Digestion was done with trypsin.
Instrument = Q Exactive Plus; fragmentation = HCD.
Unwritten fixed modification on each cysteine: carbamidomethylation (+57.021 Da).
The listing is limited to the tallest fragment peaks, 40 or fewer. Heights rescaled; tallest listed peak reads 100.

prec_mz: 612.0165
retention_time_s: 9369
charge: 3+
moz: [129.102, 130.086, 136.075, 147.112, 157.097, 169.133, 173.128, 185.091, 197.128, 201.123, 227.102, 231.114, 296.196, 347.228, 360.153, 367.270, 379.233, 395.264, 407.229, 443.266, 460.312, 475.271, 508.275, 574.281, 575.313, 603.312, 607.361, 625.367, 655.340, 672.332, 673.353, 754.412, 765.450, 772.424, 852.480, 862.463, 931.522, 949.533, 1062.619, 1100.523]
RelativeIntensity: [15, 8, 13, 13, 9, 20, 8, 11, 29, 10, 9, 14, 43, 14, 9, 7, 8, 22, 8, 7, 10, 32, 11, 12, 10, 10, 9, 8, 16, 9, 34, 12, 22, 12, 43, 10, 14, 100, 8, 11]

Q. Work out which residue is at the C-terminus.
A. Residue: lysine (K).

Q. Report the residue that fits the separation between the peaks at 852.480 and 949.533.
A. The two peaks differ by 97.053; this matches proline (P), residue mass 97.053.

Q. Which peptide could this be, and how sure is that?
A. FTEPVVVLPSGTFLSLK
Confidence: 0.99

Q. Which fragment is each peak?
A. 949.533 (y9), 852.480 (y8), 296.196 (int(PVV)), 673.353 (b6), 475.271 (y9^2), 197.128 (int(PV)), 765.450 (y7), 395.264 (int(PVVV)), 169.133 (int(PV-28)), 655.340 (b6-18), 129.102 (y1-18), 931.522 (y9-18), 231.114 (b2-18), 347.228 (y3), 147.112 (y1), 574.281 (b5), 772.424 (b7), 754.412 (b7-18), 185.091 (int(PS)), 603.312 (int(PSGTFL)), 460.312 (y4), 201.123 (int(LS)), 157.097 (int(PS-28)), 227.102 (int(EP)), 360.153 (b3-18), 173.128 (int(LS-28)), 130.086 (y1-17), 1062.619 (y10)

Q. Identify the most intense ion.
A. The ion observed at m/z 949.533 is y9. It represents the last 9 residues (PSGTFLSLK), charge 1+.

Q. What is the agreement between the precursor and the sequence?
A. We calculate m/z 612.0169, so the error is -0.6 ppm.